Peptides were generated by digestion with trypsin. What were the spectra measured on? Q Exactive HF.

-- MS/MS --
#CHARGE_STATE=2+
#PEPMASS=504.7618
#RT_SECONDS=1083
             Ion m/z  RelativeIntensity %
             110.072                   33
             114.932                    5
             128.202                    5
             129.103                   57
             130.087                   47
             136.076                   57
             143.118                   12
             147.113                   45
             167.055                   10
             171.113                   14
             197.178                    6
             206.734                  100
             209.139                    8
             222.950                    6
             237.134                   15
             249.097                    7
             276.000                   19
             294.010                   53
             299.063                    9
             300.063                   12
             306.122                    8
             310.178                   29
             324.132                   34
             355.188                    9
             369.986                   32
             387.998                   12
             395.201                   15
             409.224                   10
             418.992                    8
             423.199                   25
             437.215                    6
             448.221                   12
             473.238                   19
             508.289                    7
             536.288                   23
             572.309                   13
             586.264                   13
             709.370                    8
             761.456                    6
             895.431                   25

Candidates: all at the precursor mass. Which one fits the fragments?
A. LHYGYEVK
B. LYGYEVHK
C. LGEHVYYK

Answer: C

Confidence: 0.99
Assignments:
- immonium Y, 136.076
- y(1)-H2O, 129.103
- y(1)-NH3, 130.087
- y(1), 147.113
- internal GEH, 324.132
- immonium H, 110.072
- y(2), 310.178
- y(7), 895.431
- internal GEHV, 423.199
- b(5), 536.288
- y(3), 473.238
- internal HV, 237.134
- b(2), 171.113
- y(4), 572.309
- a(2), 143.118
- y(7)^2, 448.221
- a(4), 409.224
- y(5)^2, 355.188
- y(5), 709.370
- internal GEH-H2O, 306.122
- internal HV-CO, 209.139
- a(5), 508.289
- b(4), 437.215